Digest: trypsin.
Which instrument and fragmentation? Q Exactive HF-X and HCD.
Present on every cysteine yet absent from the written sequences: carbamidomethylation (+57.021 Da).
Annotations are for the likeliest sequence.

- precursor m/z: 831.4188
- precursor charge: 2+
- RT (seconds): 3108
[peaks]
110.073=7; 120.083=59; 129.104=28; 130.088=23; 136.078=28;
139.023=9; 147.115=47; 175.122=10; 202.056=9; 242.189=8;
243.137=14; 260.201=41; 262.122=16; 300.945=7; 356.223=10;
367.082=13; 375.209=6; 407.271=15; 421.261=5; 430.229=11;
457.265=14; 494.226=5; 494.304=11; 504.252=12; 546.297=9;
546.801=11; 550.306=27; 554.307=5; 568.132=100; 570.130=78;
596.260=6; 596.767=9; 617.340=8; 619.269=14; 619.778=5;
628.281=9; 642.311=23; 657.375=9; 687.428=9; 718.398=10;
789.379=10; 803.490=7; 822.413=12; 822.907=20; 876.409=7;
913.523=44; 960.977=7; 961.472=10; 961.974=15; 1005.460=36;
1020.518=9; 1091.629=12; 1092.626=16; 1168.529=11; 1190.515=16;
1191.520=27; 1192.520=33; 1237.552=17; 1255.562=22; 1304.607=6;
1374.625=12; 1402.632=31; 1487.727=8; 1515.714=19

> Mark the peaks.
120.08  immonium F
129.10  y1-H2O
130.09  y1-NH3
136.08  immonium Y
147.12  y1
242.19  y2-H2O
260.20  y2
407.27  y3
430.23  b3
494.23  b8-H2O++
494.30  y4
628.28  b10++
642.31  b5
657.38  y5
789.38  b6
822.41  precursor-H2O++
822.91  precursor-NH3++
876.41  b7
1005.46  b8
1020.52  y8
1168.53  b9
1237.55  b10-H2O
1255.56  b10
1374.63  y11-H2O
1402.63  b11
1487.73  a12
1515.71  b12

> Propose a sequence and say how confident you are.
{"RICPDFSEYSFLK": "firm, 99%"}

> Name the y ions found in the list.
y1, y2, y3, y4, y5 and y8.